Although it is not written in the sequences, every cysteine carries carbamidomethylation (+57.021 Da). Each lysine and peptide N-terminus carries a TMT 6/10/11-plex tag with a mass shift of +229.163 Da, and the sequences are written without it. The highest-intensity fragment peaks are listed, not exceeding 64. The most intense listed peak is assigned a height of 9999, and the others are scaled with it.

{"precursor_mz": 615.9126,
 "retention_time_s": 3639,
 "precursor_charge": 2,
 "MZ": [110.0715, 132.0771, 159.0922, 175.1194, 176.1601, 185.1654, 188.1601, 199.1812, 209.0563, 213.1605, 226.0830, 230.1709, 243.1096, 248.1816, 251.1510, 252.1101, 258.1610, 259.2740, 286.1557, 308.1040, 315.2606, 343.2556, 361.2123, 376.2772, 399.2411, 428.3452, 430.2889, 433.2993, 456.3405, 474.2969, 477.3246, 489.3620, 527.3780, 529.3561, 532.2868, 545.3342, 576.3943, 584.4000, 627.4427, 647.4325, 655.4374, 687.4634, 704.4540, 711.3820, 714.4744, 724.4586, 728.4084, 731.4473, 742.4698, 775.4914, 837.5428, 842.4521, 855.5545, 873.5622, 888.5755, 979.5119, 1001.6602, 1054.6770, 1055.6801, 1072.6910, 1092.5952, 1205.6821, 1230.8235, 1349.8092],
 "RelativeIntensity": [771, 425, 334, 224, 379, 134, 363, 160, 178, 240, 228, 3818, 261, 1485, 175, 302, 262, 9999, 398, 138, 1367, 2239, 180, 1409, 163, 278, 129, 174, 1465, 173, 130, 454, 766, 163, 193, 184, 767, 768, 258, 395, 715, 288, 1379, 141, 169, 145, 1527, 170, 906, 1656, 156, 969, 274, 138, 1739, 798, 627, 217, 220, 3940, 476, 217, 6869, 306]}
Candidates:
* LLAGASLK (prob. 0.99)
Elemental formula: C51[13C]8H105N11[15N]2O14; Matched intensity: 50%; From protein: Carbamoyl phosphate synthase arginine-specific large chain (carB, P18185); Order taken from the database: none
Peak labels: [(230.1709, "cleaved tag"), (315.2606, "a1"), (343.2556, "b1"), (376.2772, "y1"), (428.3452, "a2"), (456.3405, "b2"), (489.3620, "y2"), (527.3780, "b3"), (576.3943, "y3"), (584.4000, "b4"), (627.4427, "a5"), (647.4325, "y4"), (655.4374, "b5"), (704.4540, "y5"), (714.4744, "a6"), (724.4586, "b6-H2O"), (742.4698, "b6"), (775.4914, "y6"), (837.5428, "b7-H2O"), (855.5545, "b7"), (888.5755, "y7"), (1230.8235, "p")]

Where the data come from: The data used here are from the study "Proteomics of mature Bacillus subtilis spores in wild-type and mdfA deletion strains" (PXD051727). The sample was prepared from Bacillus subtilis PY79. Proteins were digested with trypsin. Source instrument: Orbitrap Fusion.